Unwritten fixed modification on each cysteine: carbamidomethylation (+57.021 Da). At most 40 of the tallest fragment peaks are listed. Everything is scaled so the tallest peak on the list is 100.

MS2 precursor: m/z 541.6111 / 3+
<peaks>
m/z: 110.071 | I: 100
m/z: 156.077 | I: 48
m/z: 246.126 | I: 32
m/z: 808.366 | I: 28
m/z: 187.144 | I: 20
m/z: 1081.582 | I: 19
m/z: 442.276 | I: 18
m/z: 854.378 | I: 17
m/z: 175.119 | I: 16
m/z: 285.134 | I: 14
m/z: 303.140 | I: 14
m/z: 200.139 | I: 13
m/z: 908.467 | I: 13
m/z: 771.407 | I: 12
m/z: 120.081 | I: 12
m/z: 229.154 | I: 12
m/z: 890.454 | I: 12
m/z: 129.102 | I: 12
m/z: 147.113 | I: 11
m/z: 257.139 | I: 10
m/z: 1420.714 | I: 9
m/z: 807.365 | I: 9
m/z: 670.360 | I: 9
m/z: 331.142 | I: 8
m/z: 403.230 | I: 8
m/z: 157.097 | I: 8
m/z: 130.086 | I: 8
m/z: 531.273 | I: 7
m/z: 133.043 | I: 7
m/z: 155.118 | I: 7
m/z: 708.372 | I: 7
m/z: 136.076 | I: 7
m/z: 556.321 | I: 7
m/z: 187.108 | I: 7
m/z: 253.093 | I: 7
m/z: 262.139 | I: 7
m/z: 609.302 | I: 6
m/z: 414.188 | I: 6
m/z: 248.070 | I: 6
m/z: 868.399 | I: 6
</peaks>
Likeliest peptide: SPHFFVHTNNPIGR
Confidence: 90%
Modified residues: none | Backbone bonds with an ion: 6 of 13 | Precursor neutral mass: 1621.811 Da
Peak labels: 110.071 [imm(H)]; 442.276 [y4]; 175.119 [y1]; 908.467 [y8]; 771.407 [y7]; 120.081 [imm(F)]; 890.454 [y8-H2O]; 1420.714 [y12-H2O]; 670.360 [y6]; 157.097 [a2]; 531.273 [internal HFFV]; 556.321 [y5]

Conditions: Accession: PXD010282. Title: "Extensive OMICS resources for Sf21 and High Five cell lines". The study covers Spodoptera frugiperda and Trichoplusia ni. Experimental condition: strain: Sf21; material: cells; extract: tryptic peptides, high pH reversed-phase prefractionated; method: MaxQuant Andromeda peak list, HCD FTMS. The peptides result from digestion with trypsin. Multiply charged fragments may be listed at their singly charged m/z, since the data were charge-deconvoluted.